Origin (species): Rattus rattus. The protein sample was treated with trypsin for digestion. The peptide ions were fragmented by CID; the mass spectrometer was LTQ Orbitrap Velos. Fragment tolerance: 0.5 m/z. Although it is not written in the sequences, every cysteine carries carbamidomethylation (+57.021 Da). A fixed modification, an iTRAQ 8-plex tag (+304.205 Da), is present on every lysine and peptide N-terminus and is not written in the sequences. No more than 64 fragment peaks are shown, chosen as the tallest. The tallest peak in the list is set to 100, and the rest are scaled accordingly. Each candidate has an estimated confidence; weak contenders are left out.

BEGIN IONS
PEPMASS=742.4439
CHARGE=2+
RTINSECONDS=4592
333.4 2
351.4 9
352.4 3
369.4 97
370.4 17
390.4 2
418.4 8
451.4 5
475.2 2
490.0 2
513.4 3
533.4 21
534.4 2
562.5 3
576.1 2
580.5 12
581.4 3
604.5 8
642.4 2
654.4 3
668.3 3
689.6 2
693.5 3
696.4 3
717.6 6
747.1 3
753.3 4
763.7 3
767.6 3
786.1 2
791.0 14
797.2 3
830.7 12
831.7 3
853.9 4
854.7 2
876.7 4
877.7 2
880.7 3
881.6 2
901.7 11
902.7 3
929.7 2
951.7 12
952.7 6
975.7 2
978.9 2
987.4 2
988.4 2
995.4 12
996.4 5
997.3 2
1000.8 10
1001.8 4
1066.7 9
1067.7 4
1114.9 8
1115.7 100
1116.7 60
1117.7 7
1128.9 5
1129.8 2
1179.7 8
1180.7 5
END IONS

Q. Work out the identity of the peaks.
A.
m/z 369.4: y3 +PPR
m/z 654.4: y6 +AVD
m/z 767.6: y7 +L
m/z 880.7: y8 +L
m/z 951.7: y9 +A
m/z 1066.7: y10 +D
m/z 418.4: b1 +I
m/z 533.4: b2 +D
m/z 604.5: b3 +A
m/z 717.6: b4 +L
m/z 830.7: b5 +L
m/z 901.7: b6 +A
m/z 1000.8: b7 +V
m/z 1115.7: b8 +D
m/z 351.4: y3-H2O
m/z 390.4: a1
m/z 689.6: a4
m/z 370.4: y3 13C
m/z 534.4: b2 13C
m/z 831.7: b5 13C
m/z 881.6: y8 13C
m/z 902.7: b6 13C
m/z 952.7: y9 13C
m/z 1001.8: b7 13C
m/z 1067.7: y10 13C
m/z 1116.7: b8 13C

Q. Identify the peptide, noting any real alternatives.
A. IDALLAVDPPR (prob. 0.99)

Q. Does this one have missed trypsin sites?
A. None present.

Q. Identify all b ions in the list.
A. b1, b2, b3, b4, b5, b6, b7 and b8.